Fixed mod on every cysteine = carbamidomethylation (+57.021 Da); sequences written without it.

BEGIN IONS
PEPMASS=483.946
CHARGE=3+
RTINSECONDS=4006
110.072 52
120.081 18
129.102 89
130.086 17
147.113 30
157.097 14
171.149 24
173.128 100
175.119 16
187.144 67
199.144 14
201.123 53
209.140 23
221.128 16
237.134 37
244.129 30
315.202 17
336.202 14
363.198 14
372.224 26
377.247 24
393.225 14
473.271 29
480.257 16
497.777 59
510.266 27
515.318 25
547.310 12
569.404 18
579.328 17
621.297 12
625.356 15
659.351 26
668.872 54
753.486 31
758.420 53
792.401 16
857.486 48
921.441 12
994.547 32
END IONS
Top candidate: LSGVVHVVWTGPAK, probability 0.99
Chemical formula: C68H108N18O17; Calculated mass: 1448.8140 Da; Explained intensity: 73%; Bonds covered: 11 of 13; Organism: Phaffia rhodozyma
What each peak is: 147.11 (y1) | 315.20 (y3) | 372.22 (y4) | 473.27 (y5) | 659.35 (y6) | 758.42 (y7) | 857.49 (y8) | 994.55 (y9) | 497.78 (y9 2+) | 547.31 (y10 2+) | 625.36 (y12 2+) | 668.87 (y13 2+) | 201.12 (b2) | 129.10 (y1-H2O) | 130.09 (y1-NH3) | 173.13 (a2) | 157.10 (internal-GV) | 171.15 (internal-VV-CO) | 199.14 (internal-VV) | 209.14 (internal-VH-CO) | 237.13 (internal-VH) | 244.13 (internal-SGV) | 336.20 (internal-VVH) | 393.23 (internal-GVVH) | 110.07 (imm(H))

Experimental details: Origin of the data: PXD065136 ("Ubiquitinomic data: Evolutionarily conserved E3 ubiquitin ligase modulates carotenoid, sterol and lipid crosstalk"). Taxonomy: Phaffia rhodozyma. The proteins underwent trypsin digestion. Instrument and fragmentation method: Q Exactive HF-X, HCD.